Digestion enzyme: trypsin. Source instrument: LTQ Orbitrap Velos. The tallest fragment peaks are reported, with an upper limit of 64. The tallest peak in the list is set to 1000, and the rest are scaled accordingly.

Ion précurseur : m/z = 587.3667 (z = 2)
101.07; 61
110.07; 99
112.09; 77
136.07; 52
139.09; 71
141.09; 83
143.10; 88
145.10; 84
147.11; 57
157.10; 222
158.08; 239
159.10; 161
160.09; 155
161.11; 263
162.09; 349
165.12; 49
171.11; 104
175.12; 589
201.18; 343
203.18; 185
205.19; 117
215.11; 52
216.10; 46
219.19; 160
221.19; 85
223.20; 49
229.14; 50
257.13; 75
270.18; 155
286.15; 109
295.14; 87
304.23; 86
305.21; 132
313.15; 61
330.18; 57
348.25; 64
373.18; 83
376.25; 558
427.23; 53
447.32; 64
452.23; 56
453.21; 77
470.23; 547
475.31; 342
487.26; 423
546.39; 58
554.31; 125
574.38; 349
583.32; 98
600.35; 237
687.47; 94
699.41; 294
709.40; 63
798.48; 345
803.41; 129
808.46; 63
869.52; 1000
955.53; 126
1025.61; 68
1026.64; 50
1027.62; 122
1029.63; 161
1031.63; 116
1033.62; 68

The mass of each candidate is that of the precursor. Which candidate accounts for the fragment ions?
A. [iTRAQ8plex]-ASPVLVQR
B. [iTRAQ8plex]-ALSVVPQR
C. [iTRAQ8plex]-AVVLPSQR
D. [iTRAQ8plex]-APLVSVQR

Candidate C.

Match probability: 0.98
Interpreted peaks: 101.07 is imm(Q) | 112.09 is imm(R-NH3) | 175.12 is y1 | 216.10 is internal SQ | 286.15 is y2-NH3 | 295.14 is internal PSQ-H2O | 313.15 is internal PSQ | 348.25 is a1 | 373.18 is y3-NH3 | 376.25 is b1 | 447.32 is a2 | 470.23 is y4-NH3 | 475.31 is b2 | 487.26 is y4 | 546.39 is a3 | 574.38 is b3 | 583.32 is y5-NH3 | 600.35 is y5 | 687.47 is b4 | 699.41 is y6 | 798.48 is y7